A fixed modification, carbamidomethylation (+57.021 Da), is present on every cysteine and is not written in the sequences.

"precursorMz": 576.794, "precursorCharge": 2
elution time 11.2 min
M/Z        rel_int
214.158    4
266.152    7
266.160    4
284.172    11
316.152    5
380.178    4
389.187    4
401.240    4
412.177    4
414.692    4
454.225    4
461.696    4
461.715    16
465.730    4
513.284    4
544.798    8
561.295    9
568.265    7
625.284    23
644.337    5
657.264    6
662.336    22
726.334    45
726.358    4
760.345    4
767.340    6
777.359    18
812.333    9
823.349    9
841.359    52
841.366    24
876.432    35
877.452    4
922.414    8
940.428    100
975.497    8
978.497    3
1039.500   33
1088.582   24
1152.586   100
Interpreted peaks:
* 284.172 = y2+ +HK
* 568.265 = y4+ +M[Oxidation]H
* 625.284 = y5+ +G
* 726.334 = y6+ +T
* 841.359 = y7+ +D
* 940.428 = y8+ +V
* 1039.500 = y9+ +V
* 266.160 = y2-H2O+
* 662.336 = y6-CH4SO+
* 777.359 = y7-CH4SO+
* 823.349 = y7-H2O+
* 412.177 = y7-H2O++
* 876.432 = y8-CH4SO+
* 922.414 = y8-H2O+
* 461.715 = y8-H2O++
* 975.497 = y9-CH4SO+
* 544.798 = p-CH4SO++
* 1152.586 = p+
* 316.152 = VDT internal
Proposed peptide: LVVDTGM[Oxidation]HHK (99%)
Formula: C49H81N15O15S | Matched intensity: 79% | Backbone bonds with an ion: 7 of 9 | Precursor neutral mass: 1151.573 Da | Residues the ladder does not order: M7-H8, H9-K10

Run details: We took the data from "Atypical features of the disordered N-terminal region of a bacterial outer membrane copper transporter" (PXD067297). Sample source (organism): Caulobacter vibrioides NA1000. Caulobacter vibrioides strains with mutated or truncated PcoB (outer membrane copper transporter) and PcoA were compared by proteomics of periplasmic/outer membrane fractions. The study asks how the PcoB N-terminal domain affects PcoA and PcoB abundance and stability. Sample details: strain: NA1000; medium: PYE. Proteolytic enzyme: trypsin. Mass spectrometer used: timsTOF Pro.